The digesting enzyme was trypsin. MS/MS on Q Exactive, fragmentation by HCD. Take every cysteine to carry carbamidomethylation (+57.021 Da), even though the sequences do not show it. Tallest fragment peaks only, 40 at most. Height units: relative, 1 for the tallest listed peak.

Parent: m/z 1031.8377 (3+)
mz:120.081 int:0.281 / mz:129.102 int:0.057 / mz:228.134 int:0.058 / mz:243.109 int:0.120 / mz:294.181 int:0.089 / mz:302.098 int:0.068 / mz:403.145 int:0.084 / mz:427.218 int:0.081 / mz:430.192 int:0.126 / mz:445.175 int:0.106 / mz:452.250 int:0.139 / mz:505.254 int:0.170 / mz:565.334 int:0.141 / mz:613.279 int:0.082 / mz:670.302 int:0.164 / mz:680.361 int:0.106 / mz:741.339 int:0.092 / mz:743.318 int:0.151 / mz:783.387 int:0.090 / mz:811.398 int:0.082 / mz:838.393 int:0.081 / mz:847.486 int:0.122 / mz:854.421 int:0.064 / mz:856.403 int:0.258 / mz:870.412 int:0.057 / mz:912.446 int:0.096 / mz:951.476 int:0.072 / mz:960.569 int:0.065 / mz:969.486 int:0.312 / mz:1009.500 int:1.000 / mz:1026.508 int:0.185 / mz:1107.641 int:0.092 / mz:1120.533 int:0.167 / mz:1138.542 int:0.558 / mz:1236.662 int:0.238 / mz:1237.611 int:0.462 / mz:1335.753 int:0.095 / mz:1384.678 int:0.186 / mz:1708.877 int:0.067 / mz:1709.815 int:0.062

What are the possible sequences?
AGVSDPSEILGPLTADDAFVEPTMDLSAFK
Assignment confidence: 99%

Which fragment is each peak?
120.081,F immonium
129.102,y1-H2O+
228.134,b3+
294.181,y2+
302.098,ADD internal
403.145,TADD internal
427.218,PSEI internal
430.192,b5+
445.175,PTMD internal
452.250,y4+
505.254,y9++
565.334,y5+
613.279,PLTADD internal
680.361,y6+
743.318,b8+
811.398,y7+
838.393,b9-H2O+
856.403,b9+
912.446,y8+
951.476,b10-H2O+
969.486,b10+
1009.500,y9+
1026.508,b11+
1120.533,y10-H2O+
1138.542,y10+
1237.611,y11+
1384.678,y12+
1709.815,b18+

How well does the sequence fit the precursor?
m/z calculated: 1031.8373. Resulting error: +0.4 ppm.

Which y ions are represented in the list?
y2, y4, y5, y6, y7, y8, y9, y10, y11 and y12.

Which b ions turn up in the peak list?
b3, b5, b8, b9, b10, b11 and b18.

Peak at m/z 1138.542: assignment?
At m/z 1138.542: y10+, corresponding to the last 10 residues (EPTMDLSAFK), charge 1+.